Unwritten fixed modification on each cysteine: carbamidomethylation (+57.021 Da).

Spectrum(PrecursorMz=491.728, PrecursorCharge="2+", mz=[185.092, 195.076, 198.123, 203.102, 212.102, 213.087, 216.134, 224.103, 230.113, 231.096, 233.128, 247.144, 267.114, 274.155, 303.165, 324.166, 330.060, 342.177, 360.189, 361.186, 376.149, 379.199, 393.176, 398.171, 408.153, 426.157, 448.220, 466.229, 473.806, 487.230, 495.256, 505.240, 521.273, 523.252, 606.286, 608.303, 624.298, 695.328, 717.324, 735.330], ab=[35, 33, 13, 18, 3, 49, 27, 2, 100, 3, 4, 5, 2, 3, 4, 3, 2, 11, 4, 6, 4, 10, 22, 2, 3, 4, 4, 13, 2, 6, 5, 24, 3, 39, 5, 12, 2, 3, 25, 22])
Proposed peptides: {"ETGSSKYPN": "very strong, 99%"}
Modified residues: none | Matched intensity: 59% | Protein: Ribonuclease pancreatic (RNASE1, P61823) | Location: 112-120 | Cleavage: one end was not made by the enzyme | Order not shown by the fragments: E1-T2, P8-N9
Peak annotations:
int SK-H2O: 198.123
a2: 203.102
y2-H2O: 212.102
b2-H2O: 213.087
int SK: 216.134
y2: 230.113
b2: 231.096
int SSK: 303.165
int GSSK: 360.189
int SKY-H2O: 361.186
y3-NH3: 376.149
int SKY: 379.199
y3: 393.176
int SSKY: 466.229
y4: 521.273
y5: 608.303
y6: 695.328
b7-H2O: 735.330

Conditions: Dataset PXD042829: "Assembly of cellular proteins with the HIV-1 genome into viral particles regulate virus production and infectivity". Sample: Homo sapiens. Sample conditions: strain: SupT1; material: virion RNA interactome capture eluate (oligo(dT) capture of purified viral particles). The proteins underwent trypsin digestion. Measurements were performed with Q Exactive as the instrument. Processing: isotope clusters collapsed and converted to charge 1; other peaks left as measured.